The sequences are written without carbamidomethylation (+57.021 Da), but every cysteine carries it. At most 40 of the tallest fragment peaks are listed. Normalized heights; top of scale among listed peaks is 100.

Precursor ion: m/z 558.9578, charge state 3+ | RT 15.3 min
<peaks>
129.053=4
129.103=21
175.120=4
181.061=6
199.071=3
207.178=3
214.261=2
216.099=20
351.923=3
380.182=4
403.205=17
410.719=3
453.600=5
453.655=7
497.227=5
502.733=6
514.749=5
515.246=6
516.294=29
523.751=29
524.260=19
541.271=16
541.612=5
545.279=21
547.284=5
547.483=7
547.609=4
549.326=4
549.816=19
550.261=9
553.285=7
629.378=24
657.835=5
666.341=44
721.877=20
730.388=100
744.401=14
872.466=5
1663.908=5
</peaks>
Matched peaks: 175.120 (y_1), 403.205 (y_3), 516.294 (y_4), 629.378 (y_5), 744.401 (y_6), 872.466 (y_7), 666.341 (y_11++), 730.388 (y_12++), 216.099 (b_2), 523.751 (b_9++), 657.835 (y_11-NH3++), 721.877 (y_12-NH3++), 199.071 (b_2-NH3), 514.749 (b_9-H2O++), 515.246 (b_9-NH3++), 553.285 (precursor-NH3+++)
Proposed peptide: SQKSRSEQDLLNNR
Assignment confidence: very high, 99%
Modifications: none
Elemental formula: C66H115N25O26
Error: +4.2 ppm
Protein match: Ankyrin repeat domain-containing protein 55 (ANKRD55, Q3KP44)

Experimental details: The biological material was derived from Homo sapiens. Enzyme: trypsin. The technique used to fragment the peptides was HCD.